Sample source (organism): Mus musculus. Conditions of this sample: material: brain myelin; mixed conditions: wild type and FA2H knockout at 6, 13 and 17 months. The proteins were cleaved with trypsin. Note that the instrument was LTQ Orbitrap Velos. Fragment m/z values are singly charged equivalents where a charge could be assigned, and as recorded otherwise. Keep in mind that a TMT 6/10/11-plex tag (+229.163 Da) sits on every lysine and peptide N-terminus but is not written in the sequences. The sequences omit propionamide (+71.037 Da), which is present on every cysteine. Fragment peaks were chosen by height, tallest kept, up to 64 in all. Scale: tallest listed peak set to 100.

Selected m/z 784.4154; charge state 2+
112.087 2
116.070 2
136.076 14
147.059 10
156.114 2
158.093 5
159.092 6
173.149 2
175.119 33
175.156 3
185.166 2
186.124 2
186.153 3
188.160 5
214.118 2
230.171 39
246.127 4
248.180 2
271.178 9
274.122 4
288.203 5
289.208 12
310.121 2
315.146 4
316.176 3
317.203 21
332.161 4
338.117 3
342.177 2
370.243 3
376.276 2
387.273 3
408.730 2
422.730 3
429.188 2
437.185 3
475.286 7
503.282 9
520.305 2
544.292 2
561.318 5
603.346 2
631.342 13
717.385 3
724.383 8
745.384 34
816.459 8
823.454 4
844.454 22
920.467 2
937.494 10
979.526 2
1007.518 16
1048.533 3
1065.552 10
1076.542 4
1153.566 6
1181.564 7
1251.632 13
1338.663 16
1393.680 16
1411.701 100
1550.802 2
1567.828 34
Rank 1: SWQNVYCVLR (prob. 0.99)
PTMs: only the fixed ones
Error: -1.1 ppm
Bond coverage: 9 of 9
Protein's organism: Mus musculus
Observed mass: 1566.816 Da
Order taken from the database: none
Marked peaks:
| m/z | ion |
|---|---|
| 112.087 | immonium R-NH3 |
| 136.076 | immonium Y |
| 158.093 | y1-NH3 |
| 159.092 | immonium W |
| 175.119 | y1 |
| 186.124 | NV-CO internal |
| 214.118 | NV internal |
| 230.171 | tag ion |
| 246.127 | CV-CO internal |
| 271.178 | y2-NH3 |
| 274.122 | CV internal |
| 288.203 | y2 |
| 289.208 | a1 |
| 310.121 | YC-CO internal |
| 315.146 | WQ internal |
| 317.203 | b1 |
| 338.117 | YC internal |
| 342.177 | QNV internal |
| 370.243 | y3-NH3 |
| 387.273 | y3 |
| 429.188 | WQN internal |
| 437.185 | VYC internal |
| 475.286 | a2 |
| 503.282 | b2 |
| 544.292 | y4-NH3 |
| 561.318 | y4 |
| 603.346 | a3 |
| 631.342 | b3 |
| 717.385 | a4 |
| 724.383 | y5 |
| 745.384 | b4 |
| 816.459 | a5 |
| 823.454 | y6 |
| 844.454 | b5 |
| 920.467 | y7-NH3 |
| 937.494 | y7 |
| 979.526 | a6 |
| 1007.518 | b6 |
| 1048.533 | y8-NH3 |
| 1065.552 | y8 |
| 1153.566 | a7 |
| 1181.564 | b7 |
| 1251.632 | y9 |
| 1567.828 | parent |